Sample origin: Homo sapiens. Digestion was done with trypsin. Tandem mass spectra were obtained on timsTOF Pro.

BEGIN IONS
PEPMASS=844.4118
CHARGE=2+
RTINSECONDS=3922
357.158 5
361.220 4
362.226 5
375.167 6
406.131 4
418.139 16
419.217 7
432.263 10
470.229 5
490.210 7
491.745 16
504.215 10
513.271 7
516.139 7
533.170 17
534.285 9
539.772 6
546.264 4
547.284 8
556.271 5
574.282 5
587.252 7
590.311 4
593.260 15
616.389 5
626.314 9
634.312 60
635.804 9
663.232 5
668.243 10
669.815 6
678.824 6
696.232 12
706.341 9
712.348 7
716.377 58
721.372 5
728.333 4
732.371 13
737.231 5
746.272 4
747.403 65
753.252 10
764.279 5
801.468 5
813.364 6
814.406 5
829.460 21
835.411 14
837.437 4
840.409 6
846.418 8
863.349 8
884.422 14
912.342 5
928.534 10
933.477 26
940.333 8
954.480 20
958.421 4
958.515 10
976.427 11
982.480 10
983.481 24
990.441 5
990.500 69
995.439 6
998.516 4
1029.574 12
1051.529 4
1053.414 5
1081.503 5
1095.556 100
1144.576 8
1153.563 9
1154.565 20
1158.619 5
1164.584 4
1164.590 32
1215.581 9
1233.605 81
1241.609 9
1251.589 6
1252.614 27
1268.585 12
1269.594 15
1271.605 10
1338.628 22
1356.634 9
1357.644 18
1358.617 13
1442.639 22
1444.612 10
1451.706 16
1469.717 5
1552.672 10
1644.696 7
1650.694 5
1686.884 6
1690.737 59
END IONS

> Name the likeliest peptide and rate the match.
AALQEGHQFLC[+71.0371]SIEA (0.99)

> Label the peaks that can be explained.
419.22 y4, 593.26 y5, 706.34 y6, 513.27 b5, 835.41 b8, 982.48 b9, 491.75 b9^2+, 1095.56 b10, 1269.59 b11, 1356.63 b12, 678.82 b12^2+, 1469.72 b13, 539.77 b10-NH3^2+, 1251.59 b11-H2O, 1338.63 b12-H2O, 669.82 b12-H2O^2+, 1451.71 b13-H2O, 954.48 a9, 1241.61 a11

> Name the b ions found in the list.
b5, b8, b9, b10, b11, b12 and b13.

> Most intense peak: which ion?
m/z 1095.556 represents b10, namely the first 10 residues (AALQEGHQFL), charge 1+.

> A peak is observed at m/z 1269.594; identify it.
Assignment for m/z 1269.594: b11, i.e. the first 11 residues (AALQEGHQFLC), charge 1+.

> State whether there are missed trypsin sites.
Count: 0.